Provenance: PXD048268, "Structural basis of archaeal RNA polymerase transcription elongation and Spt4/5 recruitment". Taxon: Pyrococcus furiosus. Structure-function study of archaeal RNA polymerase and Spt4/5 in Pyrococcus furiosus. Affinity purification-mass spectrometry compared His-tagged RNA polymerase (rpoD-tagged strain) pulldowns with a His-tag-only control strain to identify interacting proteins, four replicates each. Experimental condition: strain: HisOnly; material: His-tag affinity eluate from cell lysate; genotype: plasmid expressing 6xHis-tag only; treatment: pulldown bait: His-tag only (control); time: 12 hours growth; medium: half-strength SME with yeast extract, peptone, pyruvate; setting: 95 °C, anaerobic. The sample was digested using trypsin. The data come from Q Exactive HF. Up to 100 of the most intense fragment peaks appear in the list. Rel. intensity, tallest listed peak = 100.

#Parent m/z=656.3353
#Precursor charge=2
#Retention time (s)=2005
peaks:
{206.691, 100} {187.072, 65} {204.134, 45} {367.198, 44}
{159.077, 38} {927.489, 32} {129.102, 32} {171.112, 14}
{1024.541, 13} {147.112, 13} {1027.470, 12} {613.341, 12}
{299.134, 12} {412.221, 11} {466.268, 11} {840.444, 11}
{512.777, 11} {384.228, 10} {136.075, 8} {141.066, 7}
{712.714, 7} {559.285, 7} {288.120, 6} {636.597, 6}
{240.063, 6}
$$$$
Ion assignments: {"129.102": "y1-H2O", "136.075": "immonium Y", "147.112": "y1", "159.077": "a2", "187.072": "b2", "204.134": "y2", "288.120": "b3", "299.134": "PSN internal", "367.198": "y3", "412.221": "y7-NH3^2", "466.268": "y4", "512.777": "y9^2", "559.285": "PSNIF internal", "613.341": "y5", "927.489": "y8", "1024.541": "y9"}
Peptide: GETPSNIFVYGK
P(correct): 0.99
Mods: none
Formula: C60H90N14O19
Error: +4.1 ppm
Share of listed intensity explained: 67%
Bond coverage: 8 of 11
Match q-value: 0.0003
Source protein: ORC1-type DNA replication protein (cdc6, P81413)
Neutral mass: 1310.656 Da
Order not fixed by the main ion series: G1-E2, S5-I7